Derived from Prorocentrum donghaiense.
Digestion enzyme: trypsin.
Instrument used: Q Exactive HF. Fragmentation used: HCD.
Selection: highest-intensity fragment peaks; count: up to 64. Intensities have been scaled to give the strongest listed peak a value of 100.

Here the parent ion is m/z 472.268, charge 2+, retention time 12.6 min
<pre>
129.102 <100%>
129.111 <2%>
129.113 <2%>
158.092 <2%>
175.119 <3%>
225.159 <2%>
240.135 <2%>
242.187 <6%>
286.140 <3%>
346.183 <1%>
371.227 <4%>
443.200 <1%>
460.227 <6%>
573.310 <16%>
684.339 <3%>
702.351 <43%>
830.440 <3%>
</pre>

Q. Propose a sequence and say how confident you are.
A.
1) LKELNNGR [0.99]

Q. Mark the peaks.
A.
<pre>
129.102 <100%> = ?
129.111 <2%> = ?
129.113 <2%> = R immonium
158.092 <2%> = y1-NH3
175.119 <3%> = y1
225.159 <2%> = b2-NH3
240.135 <2%> = ?
242.187 <6%> = b2
286.140 <3%> = ?
346.183 <1%> = y3
371.227 <4%> = b3
443.200 <1%> = y4-NH3
460.227 <6%> = y4
573.310 <16%> = y5
684.339 <3%> = y6-H2O
702.351 <43%> = y6
830.440 <3%> = y7
</pre>

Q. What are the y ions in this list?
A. y1, y3, y4, y5, y6 and y7.

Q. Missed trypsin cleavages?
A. Yes, 1: after K2.

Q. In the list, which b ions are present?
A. b2 and b3.